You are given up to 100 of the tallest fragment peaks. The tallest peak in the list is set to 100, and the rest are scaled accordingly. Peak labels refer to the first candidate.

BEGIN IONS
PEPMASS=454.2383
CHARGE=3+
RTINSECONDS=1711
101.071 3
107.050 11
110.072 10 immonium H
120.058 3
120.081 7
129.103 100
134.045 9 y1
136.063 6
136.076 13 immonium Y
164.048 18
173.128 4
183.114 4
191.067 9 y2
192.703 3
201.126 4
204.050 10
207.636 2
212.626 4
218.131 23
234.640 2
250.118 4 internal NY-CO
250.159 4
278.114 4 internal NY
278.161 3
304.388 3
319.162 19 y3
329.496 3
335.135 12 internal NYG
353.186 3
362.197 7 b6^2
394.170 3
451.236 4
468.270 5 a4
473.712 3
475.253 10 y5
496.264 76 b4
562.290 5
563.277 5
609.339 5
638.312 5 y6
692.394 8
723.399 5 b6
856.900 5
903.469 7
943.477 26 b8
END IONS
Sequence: TRTHINYGVKGD (almost certain)
Modifications: none; Elemental formula: C58H93N19O19; Error: +2.6 ppm; Explained intensity: 45%; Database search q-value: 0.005; Source protein: Trifunctional enzyme subunit alpha, mitochondrial (HADHA, P40939); Species: Homo sapiens; Precursor neutral mass: 1359.693 Da

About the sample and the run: The analysed material came from Homo sapiens. The sample: extract: MHC class I immunoprecipitated peptides. The peptides under study were measured in the absence of a protease digestion step. Analysis was carried out on orbitrap.